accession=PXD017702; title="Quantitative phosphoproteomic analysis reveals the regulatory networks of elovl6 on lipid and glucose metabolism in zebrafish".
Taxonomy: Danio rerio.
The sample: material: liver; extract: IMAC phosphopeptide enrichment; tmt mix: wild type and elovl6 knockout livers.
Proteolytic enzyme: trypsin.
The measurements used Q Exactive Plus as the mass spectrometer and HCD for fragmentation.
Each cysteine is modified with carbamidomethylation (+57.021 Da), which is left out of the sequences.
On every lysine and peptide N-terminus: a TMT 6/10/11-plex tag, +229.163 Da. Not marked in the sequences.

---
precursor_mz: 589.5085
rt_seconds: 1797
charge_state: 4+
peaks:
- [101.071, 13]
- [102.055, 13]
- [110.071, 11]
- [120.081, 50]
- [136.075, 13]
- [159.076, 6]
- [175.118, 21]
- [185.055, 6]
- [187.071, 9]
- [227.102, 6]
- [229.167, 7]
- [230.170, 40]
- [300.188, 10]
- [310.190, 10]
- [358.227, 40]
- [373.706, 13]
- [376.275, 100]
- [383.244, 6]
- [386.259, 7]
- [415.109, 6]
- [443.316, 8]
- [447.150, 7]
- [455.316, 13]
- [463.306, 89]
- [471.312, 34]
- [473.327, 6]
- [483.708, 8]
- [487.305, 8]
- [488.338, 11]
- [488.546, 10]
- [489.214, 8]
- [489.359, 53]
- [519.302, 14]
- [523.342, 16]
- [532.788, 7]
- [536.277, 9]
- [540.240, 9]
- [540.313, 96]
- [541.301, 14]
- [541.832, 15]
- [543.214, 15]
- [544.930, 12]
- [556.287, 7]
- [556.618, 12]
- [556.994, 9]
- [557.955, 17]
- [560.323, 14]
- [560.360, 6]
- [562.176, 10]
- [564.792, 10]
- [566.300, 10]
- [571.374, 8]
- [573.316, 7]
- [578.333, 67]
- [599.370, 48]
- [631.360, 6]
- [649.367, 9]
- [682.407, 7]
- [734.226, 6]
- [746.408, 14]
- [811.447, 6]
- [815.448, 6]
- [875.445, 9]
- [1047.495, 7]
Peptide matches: {"QLQM(ox)EGDFS(ph)DDDADSK": 0.99}
Mods: oxidation on M4 and phosphorylation on S9
Chemical formula: C88[13C]8H150N21[15N]2O41PS
Precursor mass error: +0.9 ppm
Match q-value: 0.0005
Protein: Myosin-10 isoform X1 (myh10, A0A8M3BA62)
Taxon: Danio rerio
Peak identities: y1 (376.275); y2 (463.306); y3 (578.333); immonium F (120.081); b3 (599.370); b1 (358.227); cleaved tag (230.170); b2 (471.312); b4 (746.408); y3-18 (560.323); immonium E (102.055); immonium Q (101.071); b5 (875.445); internal EG (187.071); y4 (649.367); y7-17^2 (489.214); a3 (571.374); a2 (443.316); b4-64 (682.407); b7 (1047.495); internal EG-28 (159.076); b5-64 (811.447); y4-18 (631.360)